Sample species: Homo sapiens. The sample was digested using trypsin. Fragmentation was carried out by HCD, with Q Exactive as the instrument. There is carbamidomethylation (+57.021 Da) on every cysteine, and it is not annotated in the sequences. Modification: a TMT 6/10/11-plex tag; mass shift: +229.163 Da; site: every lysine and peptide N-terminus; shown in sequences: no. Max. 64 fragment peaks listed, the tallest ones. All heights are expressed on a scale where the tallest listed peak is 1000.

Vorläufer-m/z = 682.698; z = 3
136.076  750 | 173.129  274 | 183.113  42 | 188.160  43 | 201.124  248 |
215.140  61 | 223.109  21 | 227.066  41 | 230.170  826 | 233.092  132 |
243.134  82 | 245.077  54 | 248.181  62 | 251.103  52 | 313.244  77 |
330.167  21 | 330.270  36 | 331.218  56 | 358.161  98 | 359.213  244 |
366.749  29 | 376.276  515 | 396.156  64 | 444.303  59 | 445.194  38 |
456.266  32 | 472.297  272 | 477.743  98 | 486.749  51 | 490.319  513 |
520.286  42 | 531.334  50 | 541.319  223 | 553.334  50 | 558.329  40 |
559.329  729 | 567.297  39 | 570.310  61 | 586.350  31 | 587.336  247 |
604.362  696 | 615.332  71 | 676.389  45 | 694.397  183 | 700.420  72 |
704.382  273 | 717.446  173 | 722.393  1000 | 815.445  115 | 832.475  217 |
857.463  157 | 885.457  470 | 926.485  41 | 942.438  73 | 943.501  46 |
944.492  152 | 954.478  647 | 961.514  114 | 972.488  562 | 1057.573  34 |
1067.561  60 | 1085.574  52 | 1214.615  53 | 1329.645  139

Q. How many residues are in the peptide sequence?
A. Number of residues: 13.

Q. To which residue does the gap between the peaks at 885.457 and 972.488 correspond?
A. The difference is 87.031, which corresponds to serine (S), residue mass 87.032.

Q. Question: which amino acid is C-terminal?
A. Lysine, written K.

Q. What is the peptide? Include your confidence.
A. ELSYYSLEDLNNK, probability 99%

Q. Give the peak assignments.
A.
- imm(Y), 136.076
- internal LS-CO, 173.129
- internal LS-H2O, 183.113
- internal LS, 201.124
- internal LE-CO, 215.140
- internal SY-CO, 223.109
- internal ED-H2O, 227.066
- cleaved tag, 230.170
- internal SY-H2O, 233.092
- internal LE, 243.134
- internal ED, 245.077
- internal SY, 251.103
- internal SLE, 330.167
- a1+, 331.218
- internal LED, 358.161
- b1+, 359.213
- y1+, 376.276
- a2+, 444.303
- internal SLED, 445.194
- b2+, 472.297
- y2+, 490.319
- a3+, 531.334
- b3-H2O+, 541.319
- b3+, 559.329
- y3-H2O+, 586.350
- y3-NH3+, 587.336
- y3+, 604.362
- a4+, 694.397
- y4-NH3+, 700.420
- b4-H2O+, 704.382
- y4+, 717.446
- b4+, 722.393
- y5-NH3+, 815.445
- y5+, 832.475
- a5+, 857.463
- b5+, 885.457
- y6-H2O+, 943.501
- y6-NH3+, 944.492
- b6-H2O+, 954.478
- y6+, 961.514
- b6+, 972.488
- y7-NH3+, 1057.573
- b7-H2O+, 1067.561
- b7+, 1085.574
- b8+, 1214.615
- b9+, 1329.645

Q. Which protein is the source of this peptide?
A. Complement C5 (C5, P01031), residues 309 to 321.

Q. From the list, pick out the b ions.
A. b1, b2, b3, b4, b5, b6, b7, b8 and b9.

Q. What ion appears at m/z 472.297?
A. It is b2+ at m/z 472.297: the first 2 residues (EL), charge 1+.

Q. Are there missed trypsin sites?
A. It has none.